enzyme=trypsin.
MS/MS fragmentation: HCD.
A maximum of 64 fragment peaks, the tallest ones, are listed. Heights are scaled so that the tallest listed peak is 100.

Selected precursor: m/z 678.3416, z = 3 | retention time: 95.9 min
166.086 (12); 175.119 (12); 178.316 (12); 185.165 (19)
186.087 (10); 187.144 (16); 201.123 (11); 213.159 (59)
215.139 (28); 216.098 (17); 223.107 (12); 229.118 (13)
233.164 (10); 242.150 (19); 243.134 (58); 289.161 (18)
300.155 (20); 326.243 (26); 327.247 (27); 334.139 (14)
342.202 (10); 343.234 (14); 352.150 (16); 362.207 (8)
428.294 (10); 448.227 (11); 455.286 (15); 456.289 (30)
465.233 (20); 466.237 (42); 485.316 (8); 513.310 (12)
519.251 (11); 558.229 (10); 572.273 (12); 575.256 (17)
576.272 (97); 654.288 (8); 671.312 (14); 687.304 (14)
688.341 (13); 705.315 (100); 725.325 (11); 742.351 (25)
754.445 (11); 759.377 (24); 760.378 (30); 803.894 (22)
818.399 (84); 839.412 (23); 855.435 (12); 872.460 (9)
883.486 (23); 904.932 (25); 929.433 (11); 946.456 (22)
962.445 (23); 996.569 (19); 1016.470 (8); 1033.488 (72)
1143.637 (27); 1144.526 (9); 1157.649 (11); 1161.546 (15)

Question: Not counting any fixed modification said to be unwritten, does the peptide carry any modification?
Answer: Modifications to report: none.

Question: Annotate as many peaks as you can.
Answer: {"175.12": "y1 +R", "289.16": "y2 +N", "519.25": "y4 +TE", "576.27": "y5 +G", "705.32": "y6 +E", "818.40": "y7 +L", "946.46": "y8 +Q", "1033.49": "y9 +S", "1161.55": "y10 +Q", "186.09": "b2 +AN", "575.26": "b5 +QNF", "688.34": "b6 +L", "759.38": "b7 +A", "872.46": "b8 +L", "687.30": "y6-H2O", "929.43": "y8-NH3", "1016.47": "y9-NH3", "1144.53": "y10-NH3", "572.27": "y10-H2O(2+)", "558.23": "b5-NH3", "671.31": "b6-NH3", "742.35": "b7-NH3", "855.44": "b8-NH3", "215.14": "int LE-CO", "216.10": "int QS", "242.15": "int LQ", "243.13": "int LE", "300.16": "int LEG"}

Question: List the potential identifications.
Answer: ANQNFLALQSQLEGTENR
Estimated confidence: 99%

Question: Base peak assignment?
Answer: m/z 705.315, ion y6, the last 6 residues (EGTENR), charge 1+.

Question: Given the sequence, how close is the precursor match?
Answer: Using the theoretical m/z of 678.3397, one obtains an error of +2.7 ppm.

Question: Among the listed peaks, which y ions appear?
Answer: y1, y2, y4, y5, y6, y7, y8, y9 and y10.

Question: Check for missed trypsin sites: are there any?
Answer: No, none.